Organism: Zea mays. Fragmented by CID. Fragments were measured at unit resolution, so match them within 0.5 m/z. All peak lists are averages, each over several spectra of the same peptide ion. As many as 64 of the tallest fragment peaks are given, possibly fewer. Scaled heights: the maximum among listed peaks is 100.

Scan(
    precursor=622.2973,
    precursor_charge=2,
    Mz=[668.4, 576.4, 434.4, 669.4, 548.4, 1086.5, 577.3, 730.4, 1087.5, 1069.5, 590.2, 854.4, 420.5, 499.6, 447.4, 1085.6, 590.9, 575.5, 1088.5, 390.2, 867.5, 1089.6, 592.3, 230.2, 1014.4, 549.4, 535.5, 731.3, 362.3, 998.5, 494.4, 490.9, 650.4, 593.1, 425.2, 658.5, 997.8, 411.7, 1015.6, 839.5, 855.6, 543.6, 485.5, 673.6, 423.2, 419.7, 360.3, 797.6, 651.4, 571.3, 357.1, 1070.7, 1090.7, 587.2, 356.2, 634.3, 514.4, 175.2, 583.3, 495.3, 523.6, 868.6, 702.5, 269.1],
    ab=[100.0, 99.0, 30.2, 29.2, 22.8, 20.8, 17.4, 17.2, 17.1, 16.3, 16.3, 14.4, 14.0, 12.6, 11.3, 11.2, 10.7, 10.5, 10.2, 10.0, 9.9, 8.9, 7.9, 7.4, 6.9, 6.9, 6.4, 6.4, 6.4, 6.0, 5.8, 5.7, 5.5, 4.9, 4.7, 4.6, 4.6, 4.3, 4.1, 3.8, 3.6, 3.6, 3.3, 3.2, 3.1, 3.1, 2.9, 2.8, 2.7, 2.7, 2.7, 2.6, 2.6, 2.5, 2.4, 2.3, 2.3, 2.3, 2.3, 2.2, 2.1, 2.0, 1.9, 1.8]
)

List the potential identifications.
[+229.1629]-C[+57.0215]GEPGHMAR (99%)

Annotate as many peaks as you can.
175.2 → y1
360.3 → y3-NH3
362.3 → a1
390.2 → b1
434.4 → b6(2+)
447.4 → b2
514.4 → y4
548.4 → a3
571.3 → y5
576.4 → b3
577.3 → b3+i
668.4 → y6
669.4 → y6+i
702.5 → a5
730.4 → b5
731.3 → b5+i
839.5 → a6
854.4 → y8
855.6 → y8+i
867.5 → b6
868.6 → b6+i
998.5 → b7
1069.5 → b8
1070.7 → b8+i

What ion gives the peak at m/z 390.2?
The peak at m/z 390.2 belongs to b1, i.e. the first residue (C), charge 1+.

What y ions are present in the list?
y1, y4, y5, y6 and y8.

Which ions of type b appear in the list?
b1, b2, b3, b5, b6, b7 and b8.